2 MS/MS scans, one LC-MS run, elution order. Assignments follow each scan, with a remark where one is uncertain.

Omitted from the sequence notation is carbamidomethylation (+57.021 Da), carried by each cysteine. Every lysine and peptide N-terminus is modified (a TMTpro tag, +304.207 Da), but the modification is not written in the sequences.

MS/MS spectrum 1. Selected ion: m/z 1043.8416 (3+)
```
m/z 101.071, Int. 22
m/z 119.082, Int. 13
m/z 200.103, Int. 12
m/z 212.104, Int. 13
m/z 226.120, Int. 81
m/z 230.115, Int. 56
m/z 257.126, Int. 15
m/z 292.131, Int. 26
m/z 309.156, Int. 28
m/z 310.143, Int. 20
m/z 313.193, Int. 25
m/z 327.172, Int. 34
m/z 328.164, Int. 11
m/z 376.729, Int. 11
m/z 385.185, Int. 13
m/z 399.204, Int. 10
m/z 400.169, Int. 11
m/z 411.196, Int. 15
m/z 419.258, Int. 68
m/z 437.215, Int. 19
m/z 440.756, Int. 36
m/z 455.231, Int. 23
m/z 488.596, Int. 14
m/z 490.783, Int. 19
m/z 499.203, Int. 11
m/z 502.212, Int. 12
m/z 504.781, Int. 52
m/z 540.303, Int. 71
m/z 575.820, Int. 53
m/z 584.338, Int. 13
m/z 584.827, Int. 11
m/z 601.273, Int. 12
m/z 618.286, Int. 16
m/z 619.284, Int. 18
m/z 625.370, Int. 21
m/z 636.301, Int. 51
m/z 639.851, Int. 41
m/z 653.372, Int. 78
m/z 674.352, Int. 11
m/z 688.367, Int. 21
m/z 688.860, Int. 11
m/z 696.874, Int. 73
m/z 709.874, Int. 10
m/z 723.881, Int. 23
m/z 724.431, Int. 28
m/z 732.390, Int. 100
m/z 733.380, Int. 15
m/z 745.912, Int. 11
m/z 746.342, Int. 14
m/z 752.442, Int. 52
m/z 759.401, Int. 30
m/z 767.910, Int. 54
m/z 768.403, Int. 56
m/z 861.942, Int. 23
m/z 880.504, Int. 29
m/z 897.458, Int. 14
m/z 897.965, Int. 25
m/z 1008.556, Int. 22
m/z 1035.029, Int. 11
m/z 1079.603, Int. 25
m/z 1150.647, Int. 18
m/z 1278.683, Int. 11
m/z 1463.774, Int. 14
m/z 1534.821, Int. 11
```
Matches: no reliable match

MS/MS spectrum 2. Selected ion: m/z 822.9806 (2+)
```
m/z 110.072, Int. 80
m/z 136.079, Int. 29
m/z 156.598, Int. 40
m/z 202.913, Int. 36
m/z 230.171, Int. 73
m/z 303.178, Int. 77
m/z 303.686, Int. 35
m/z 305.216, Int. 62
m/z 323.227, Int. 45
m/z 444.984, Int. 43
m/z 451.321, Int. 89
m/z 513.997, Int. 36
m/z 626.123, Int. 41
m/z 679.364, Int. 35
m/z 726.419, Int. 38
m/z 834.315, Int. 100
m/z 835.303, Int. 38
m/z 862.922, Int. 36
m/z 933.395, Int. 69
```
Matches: unknown

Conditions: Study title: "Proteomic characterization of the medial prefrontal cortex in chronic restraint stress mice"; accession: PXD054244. Organism of origin: Mus musculus. Conditions of this sample: material: medial prefrontal cortex. Protease for the digest: trypsin. Acquisition instrument: Orbitrap Fusion Lumos.